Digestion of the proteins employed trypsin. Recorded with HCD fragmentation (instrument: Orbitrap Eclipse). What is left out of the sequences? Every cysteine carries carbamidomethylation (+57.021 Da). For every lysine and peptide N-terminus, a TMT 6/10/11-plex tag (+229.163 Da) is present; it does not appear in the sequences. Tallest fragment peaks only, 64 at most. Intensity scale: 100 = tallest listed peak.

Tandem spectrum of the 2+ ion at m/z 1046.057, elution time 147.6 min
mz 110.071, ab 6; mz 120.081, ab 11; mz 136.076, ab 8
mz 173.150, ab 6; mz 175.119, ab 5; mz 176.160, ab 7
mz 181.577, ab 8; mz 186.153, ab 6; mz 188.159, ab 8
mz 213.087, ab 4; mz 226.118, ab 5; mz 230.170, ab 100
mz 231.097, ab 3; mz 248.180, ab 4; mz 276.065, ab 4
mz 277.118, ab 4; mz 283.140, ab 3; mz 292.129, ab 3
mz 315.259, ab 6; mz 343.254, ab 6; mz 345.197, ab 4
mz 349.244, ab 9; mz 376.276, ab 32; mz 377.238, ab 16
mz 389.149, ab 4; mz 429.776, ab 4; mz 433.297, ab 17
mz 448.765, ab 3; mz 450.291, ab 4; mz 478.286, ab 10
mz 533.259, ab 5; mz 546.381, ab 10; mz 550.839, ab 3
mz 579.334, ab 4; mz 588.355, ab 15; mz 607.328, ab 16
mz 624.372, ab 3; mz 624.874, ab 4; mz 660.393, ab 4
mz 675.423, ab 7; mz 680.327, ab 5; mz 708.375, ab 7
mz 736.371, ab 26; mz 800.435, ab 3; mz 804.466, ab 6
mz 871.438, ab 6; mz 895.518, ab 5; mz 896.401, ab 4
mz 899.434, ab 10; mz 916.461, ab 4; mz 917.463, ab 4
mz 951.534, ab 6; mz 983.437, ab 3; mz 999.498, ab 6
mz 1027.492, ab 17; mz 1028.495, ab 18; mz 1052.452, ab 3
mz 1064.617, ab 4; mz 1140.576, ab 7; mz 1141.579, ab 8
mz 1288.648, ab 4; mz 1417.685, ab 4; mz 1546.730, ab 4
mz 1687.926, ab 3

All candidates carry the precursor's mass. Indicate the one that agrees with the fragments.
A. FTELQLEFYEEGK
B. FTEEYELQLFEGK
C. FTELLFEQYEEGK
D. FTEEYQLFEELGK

D (FTEEYQLFEELGK).

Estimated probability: 99%
Fragment ions:
cleaved tag	230.17
y1	376.28
b4	736.37
b6 iso1	1028.50
y2	433.30
b6	1027.49
b3	607.33
b1	377.24
Imm-F	120.08
y3	546.38
b5	899.43
b2	478.29
a1	349.24
Imm-Y	136.08
b7 iso1	1141.58
b7	1140.58
a4	708.38
y4	675.42
y6	951.53
y5	804.47
a5	871.44
a6	999.50
a3	579.33
a2	450.29
y7	1064.62
internal FE	277.12
internal TE-H2O	213.09
internal YQ	292.13
internal TE	231.10